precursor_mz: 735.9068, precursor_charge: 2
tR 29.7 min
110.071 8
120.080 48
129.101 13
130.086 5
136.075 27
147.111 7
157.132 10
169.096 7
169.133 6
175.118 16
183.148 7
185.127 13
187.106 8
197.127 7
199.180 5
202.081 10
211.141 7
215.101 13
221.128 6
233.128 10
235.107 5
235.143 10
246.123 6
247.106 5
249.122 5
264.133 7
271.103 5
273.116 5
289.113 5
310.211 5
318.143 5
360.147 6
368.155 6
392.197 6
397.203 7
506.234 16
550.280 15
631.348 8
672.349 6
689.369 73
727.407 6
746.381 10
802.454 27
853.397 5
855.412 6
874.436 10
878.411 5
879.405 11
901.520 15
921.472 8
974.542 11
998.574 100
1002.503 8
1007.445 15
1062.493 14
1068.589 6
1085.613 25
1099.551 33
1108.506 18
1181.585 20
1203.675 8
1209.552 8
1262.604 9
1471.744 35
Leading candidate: LASNSPVLPQAFAR [99%]
PTMs: none; Formula: C66H107N19O19; Theoretical neutral mass: 1469.7991 Da; Precursor error: -0.0 ppm; Intensity explained: 47%; Protein: 26S proteasome non-ATPase regulatory subunit 9 (Psmd9, Q9CR00); Location: 124-137; Species: Mus musculus
Fragment matches:
ion	m/z
y1 +R	175.118
y6	689.369
y7 +L	802.454
y8 +V	901.520
y9 +P	998.574
y10 +S	1085.613
b2 +LA	185.127
y6-NH3	672.349
y10-NH3	1068.589
a2	157.132
PV-CO internal	169.133
LP-CO internal	183.148
PV internal	197.127
SN internal	202.081
LP internal	211.141
SNS-H2O internal	271.103
ASN internal	273.116
SNS internal	289.113
PVL internal	310.211
ASNS internal	360.147
Imm-F	120.080

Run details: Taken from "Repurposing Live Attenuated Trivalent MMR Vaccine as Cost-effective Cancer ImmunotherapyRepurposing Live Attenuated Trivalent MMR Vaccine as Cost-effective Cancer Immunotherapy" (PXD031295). Derived from Mus musculus. FFPE tumors deparaffinized with xylene, lysed in SDS, reduced, alkylated, FASP trypsin digestion; nanoLC on CSH C18, 60 min gradient; Orbitrap Exploris 480 DDA, MS1 120,000, HCD MS/MS 15,000. Conditions of this sample: strain: Hepa 1-6 syngeneic tumor; material: tumor tissue, formalin-fixed paraffin-embedded. Enzyme: trypsin. The data come from Orbitrap Exploris 480.